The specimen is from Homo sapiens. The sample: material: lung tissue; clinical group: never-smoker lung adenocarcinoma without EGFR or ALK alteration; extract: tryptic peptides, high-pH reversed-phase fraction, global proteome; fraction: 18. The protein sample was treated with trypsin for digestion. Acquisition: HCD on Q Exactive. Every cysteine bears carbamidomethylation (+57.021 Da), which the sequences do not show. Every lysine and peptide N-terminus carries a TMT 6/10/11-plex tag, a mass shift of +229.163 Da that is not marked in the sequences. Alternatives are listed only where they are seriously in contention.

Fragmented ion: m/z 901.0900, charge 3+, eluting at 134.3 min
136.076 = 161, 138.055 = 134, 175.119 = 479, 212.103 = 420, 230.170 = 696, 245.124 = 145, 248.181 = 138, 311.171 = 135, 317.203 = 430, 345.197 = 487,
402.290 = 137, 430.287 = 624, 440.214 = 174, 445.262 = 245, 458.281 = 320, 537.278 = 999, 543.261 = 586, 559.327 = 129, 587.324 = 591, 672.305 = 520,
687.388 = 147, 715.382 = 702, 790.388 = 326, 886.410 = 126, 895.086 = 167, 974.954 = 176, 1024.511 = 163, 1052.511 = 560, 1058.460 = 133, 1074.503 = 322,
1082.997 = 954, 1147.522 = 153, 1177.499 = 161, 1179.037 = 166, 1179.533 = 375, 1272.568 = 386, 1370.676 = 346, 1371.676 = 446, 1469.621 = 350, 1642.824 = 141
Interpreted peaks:
136.08 → imm(Y)
175.12 → y1
230.17 → cleaved tag
245.12 → y2-NH3
317.20 → a1
345.20 → b1
430.29 → a2
458.28 → b2
537.28 → y4
559.33 → a3
587.32 → b3
687.39 → a4
715.38 → b4
895.09 → parent-H2O+++
974.95 → b14++
1083.00 → b16++
1179.04 → y19++
1179.53 → y19++ iso1
1469.62 → y12
Matches:
  DLEQPTYRYESSSYTDQFSR (fairly confident)
Molecular formula: C115[13C]4H174N29[15N]O42
Calculated monoisotopic mass: 2700.2506 Da
Precursor error: -0.9 ppm
Intensity explained: 58%
Bonds covered: 8 of 19
Protein: Tight junction protein 1 (TJP1, Q07157)
Taxon: Homo sapiens
Neutral mass: 2700.248 Da
Residues whose order the peaks leave open: P5-R8, Y9-Y14, T15-D16, Q17-S19